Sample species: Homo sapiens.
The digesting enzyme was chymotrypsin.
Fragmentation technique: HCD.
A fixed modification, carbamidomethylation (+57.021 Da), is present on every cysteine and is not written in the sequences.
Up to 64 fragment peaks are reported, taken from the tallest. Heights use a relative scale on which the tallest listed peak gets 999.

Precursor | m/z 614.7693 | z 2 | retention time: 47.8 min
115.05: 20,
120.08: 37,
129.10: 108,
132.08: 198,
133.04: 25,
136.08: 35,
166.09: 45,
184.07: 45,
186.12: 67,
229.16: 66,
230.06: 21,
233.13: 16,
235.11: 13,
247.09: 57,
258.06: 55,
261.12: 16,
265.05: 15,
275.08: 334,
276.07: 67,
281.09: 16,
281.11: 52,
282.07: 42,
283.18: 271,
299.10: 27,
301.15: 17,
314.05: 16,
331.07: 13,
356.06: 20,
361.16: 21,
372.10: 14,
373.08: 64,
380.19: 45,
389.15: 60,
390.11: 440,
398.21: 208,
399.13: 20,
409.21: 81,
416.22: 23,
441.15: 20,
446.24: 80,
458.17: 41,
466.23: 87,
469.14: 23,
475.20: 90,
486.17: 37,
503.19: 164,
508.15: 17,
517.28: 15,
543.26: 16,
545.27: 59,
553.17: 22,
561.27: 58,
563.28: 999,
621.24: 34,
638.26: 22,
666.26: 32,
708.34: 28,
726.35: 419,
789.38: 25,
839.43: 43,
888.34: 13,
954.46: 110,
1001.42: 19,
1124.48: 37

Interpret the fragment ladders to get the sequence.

Converting the precursor at m/z 614.7693 (2+) to neutral mass gives 1227.524 Da.

y series, reading in from the C-terminus, initial value water plus a proton (19.018):
y1 166.09: +147.07 = F
y2 281.11: +115.02 = D
y3 409.21: +128.10 = K
y4 466.23: +57.02 = G
y5 563.28: +97.05 = P
y6 726.35: +163.07 = Y
y7 839.43: +113.08 = L/I
y8 954.46: +115.03 = D
Last y ion to MH+: 274.07 = a gap, perhaps C(+57.02) + N

Here is the b series, read from the N-terminus and starting from a proton (1.007):
b2 275.08: +274.07 = a gap, perhaps C(+57.02) + N
b3 390.11: +115.03 = D
b4 503.19: +113.08 = L/I
b5 666.26: +163.07 = Y

Combined: <274.07>DLYPGKDF. These steps give only the mass of each gap. Mass does not tell L from I, so L stands for either.

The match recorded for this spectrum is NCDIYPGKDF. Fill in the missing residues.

274.07 = NC(cam) (calculated 274.074)
Calculated mass 1227.523 Da; observed 1227.524 Da.

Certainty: secure
Marked peaks: 120.08 (Imm-F), 133.04 (Imm-C(cam)), 136.08 (Imm-Y), 166.09 (y1), 186.12 (int GK), 233.13 (int YP-CO), 247.09 (a2), 258.06 (b2-NH3), 261.12 (int YP), 275.08 (b2), 276.07 (int CD), 281.11 (y2), 283.18 (int PGK), 301.15 (int GKD), 372.10 (b3-H2O), 373.08 (b3-NH3), 389.15 (int CDI), 390.11 (b3), 398.21 (int PGKD), 409.21 (y3), 446.24 (int YPGK), 466.23 (y4), 475.20 (a4), 486.17 (b4-NH3), 503.19 (b4), 545.27 (y5-H2O), 563.28 (y5), 638.26 (a5), 666.26 (b5), 708.34 (y6-H2O), 726.35 (y6), 839.43 (y7), 954.46 (y8)